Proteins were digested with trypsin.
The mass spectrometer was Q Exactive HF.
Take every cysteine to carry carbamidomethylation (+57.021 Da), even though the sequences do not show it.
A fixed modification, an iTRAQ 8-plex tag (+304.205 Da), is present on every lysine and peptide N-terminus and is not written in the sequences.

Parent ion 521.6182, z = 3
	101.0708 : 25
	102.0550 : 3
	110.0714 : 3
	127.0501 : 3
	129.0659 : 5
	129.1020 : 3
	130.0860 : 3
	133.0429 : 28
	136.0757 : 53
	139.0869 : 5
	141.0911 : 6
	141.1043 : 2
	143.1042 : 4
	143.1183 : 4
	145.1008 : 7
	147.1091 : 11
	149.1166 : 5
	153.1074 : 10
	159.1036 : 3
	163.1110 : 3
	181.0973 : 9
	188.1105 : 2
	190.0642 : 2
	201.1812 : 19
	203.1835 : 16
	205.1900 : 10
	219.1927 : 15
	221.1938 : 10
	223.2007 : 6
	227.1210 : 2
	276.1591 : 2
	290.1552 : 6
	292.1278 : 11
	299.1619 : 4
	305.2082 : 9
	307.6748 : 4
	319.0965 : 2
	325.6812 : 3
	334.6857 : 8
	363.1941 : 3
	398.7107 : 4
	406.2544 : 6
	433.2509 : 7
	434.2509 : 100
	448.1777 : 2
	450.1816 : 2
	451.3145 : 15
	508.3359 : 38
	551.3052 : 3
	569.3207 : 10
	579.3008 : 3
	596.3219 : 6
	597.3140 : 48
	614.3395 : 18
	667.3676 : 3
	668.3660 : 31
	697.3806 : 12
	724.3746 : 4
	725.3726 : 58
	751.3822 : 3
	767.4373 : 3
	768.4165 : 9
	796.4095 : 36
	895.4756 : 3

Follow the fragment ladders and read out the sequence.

Precursor: m/z 521.6182; charge: 3+; neutral mass: 1561.833 Da.

y series, read from the C-terminus, beginning at water plus a proton (19.018):
y1 451.3145: +432.2967 = K(+304.21)
y2 508.3359: +57.0214 = G
y3 668.3660: +160.0301 = C(+57.02)
y4 767.4373: +99.0713 = V
End of the y ladder to MH+: 795.40 = an unresolved gap

b-ion series, N-terminus onward, starting at 1.007 (a proton):
b1 434.2509: +433.2436 = E with the terminal +304.21
b2 597.3140: +163.0631 = Y
b3 725.3726: +128.0586 = Q
b4 796.4095: +71.0369 = A
b5 895.4756: +99.0661 = V
Delta (MH+ - H2O - last b): 649.35 = an unresolved gap

Calculated mass 1561.838 Da; matched peptide EYQAVCGK.

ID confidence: near certain, 99%
Peak identities: Imm-Q (101.0708), Imm-E (102.0550), Imm-C(cam) (133.0429), Imm-Y (136.0757), internal-YQ (292.1278), intact tag (305.2082), y3^2 (334.6857), a1 (406.2544), b1 (434.2509), y1 (451.3145), y2 (508.3359), a2 (569.3207), b2-H2O (579.3008), b2 (597.3140), y3 (668.3660), a3 (697.3806), b3 (725.3726), y4 (767.4373), a4 (768.4165), b4 (796.4095), b5 (895.4756)